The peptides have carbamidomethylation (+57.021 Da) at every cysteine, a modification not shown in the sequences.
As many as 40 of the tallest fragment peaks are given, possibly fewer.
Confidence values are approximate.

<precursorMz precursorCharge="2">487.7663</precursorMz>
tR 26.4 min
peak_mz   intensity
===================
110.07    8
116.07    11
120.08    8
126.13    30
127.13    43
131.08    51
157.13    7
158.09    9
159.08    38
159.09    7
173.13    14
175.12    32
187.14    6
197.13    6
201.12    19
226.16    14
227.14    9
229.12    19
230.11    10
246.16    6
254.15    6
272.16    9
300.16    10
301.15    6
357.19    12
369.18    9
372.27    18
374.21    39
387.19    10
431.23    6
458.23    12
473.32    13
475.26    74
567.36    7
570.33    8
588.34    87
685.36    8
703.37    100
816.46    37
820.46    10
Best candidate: SALDLTGAAR
Est. probability: 0.99
Mass error: -1.2 ppm; Intensity explained: 74%; From protein: O-methyltransferase family 2 (KCV87_04075, A0A1U9Y7P9); Species: Actinosynnema pretiosum; Residues the ladder does not order: S1-A2, G7-A8
Annotation: {"a2": 131.08, "y1-NH3": 158.09, "b2": 159.08, "y1": 175.12, "LD-CO internal": 201.12, "LD internal": 229.12, "TGA internal": 230.11, "y2": 246.16, "b3-H2O": 254.15, "b3": 272.16, "y3-NH3": 300.16, "TGAA internal": 301.15, "y4-NH3": 357.19, "b4-H2O": 369.18, "y4": 374.21, "b4": 387.19, "y5-NH3": 458.23, "y5": 475.26, "y6-H2O": 570.33, "y6": 588.34, "y7-H2O": 685.36, "y7": 703.37, "y8": 816.46}

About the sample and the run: The origin of the sample is Actinosynnema pretiosum. The sample: strain: ATCC 31280; material: mycelium cell lysate; genotype: wild type; extract: photoaffinity probe pull-down, streptavidin enrichment; tmt mix: dead-YNE control probe (126) and QG-YNE AP-3 probe (127). Digestion: trypsin. Setup: Orbitrap Fusion Lumos, HCD.